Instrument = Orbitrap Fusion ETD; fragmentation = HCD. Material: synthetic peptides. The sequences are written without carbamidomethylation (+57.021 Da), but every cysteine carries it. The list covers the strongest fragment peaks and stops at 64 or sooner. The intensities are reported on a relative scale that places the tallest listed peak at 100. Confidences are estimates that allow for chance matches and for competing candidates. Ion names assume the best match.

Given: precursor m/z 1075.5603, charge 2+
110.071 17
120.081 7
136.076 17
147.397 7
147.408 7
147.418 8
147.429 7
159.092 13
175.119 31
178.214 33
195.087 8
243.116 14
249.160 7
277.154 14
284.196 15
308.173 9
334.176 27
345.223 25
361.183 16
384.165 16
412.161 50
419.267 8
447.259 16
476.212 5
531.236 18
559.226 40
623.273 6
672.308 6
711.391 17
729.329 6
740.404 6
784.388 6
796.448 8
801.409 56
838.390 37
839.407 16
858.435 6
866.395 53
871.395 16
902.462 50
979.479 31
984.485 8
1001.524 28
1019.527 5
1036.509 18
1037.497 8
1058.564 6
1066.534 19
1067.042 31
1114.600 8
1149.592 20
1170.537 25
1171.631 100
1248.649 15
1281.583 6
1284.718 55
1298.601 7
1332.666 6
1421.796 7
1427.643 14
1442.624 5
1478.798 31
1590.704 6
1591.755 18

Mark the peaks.
y1 +R: 175.12
y3 +GL: 345.22
y7: 801.41
y8 +T: 902.46
y9 +V: 1001.52
y10 +L: 1114.60
y11 +G: 1171.63
y12 +L: 1284.72
y13 +H: 1421.80
y13(2+): 711.39
y14 +G: 1478.80
y15(2+) +L: 796.45
b3 +[Gln->pyro-Glu]-QNW: 412.16
b4 +F: 559.23
b5 +L: 672.31
b6 +G: 729.33
b7 +H: 866.40
b8 +L: 979.48
b9 +G: 1036.51
b10 +L: 1149.59
b11 +V: 1248.65
y7-NH3: 784.39
y9-NH3: 984.49
b12-NH3: 1332.67
a3: 384.17
a4: 531.24
a7: 838.39
p-H2O(2+): 1066.53
p-NH3(2+): 1067.04
int(GH): 195.09
int(LGL): 284.20
int(LGH): 308.17
imm. H: 110.07
imm. F: 120.08
imm. W: 159.09
a7 M+1: 839.41
b9 M+1: 1037.50

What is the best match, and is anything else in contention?
1. [Gln->pyro-Glu]-QNWFLGHLGLVTPTEEGLR - 99%

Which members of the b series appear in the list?
b3, b4, b5, b6, b7, b8, b9, b10 and b11.

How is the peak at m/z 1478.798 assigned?
m/z 1478.798: y14, the last 14 residues (GHLGLVTPTEEGLR), charge 1+.

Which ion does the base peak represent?
The peak at m/z 1171.631 is y11: the last 11 residues (GLVTPTEEGLR), charge 1+.